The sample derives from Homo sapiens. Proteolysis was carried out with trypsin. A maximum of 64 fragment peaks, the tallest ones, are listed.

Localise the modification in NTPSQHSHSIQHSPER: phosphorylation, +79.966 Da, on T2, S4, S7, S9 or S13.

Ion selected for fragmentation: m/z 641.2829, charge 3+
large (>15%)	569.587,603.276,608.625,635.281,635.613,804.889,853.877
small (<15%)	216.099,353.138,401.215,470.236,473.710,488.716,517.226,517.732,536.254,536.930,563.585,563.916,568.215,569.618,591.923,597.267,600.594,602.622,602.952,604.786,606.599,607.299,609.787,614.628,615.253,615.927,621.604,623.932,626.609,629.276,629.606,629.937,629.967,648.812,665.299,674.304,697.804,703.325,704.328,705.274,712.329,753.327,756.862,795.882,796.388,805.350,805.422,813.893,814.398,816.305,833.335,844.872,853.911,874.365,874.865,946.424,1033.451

Modification at S13 explains y4 at 568.215, y5 at 705.274 and y6 at 833.335; modification at S9 does not. Putting the modification on S13 matches y4 at 568.215, y5 at 705.274 and y6 at 833.335; putting it on S7 does not. Fits S13, not S4: y10 2+ at 629.276, y11 2+ at 697.804 and y5 at 705.274. The modified residue is S13: NTPSQHSHSIQHS[Phospho]PER.

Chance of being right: 99%
Peak identities: b2 at 216.099, y5 2+ at 353.138, y3 at 401.215, y4-H3PO4 at 470.236, y7 2+ at 473.710, b9 2+ at 488.716, y8 2+ at 517.226, y8 2+ M+1 at 517.732, b10-H2O 2+ at 536.254, y4 at 568.215, y14 3+ at 569.587, y5-H3PO4 at 607.299, parent-H3PO4 3+ at 608.625, y10 2+ at 629.276, parent-H2O 3+ at 635.281, parent-NH3 3+ at 635.613, y11-H3PO4 2+ at 648.812, b6 at 665.299, PSQHSH internal at 674.304, y11 2+ at 697.804, y5 at 705.274, b13-H3PO4 2+ at 712.329, y12-NH3 2+ at 753.327, y14-H3PO4 2+ at 804.889, y13 2+ at 805.350, y6-NH3 at 816.305, y6 at 833.335, y14-H2O 2+ at 844.872, y14 2+ at 853.877, b15 2+ at 874.365, b15 2+ M+1 at 874.865, y7 at 946.424, y8 at 1033.451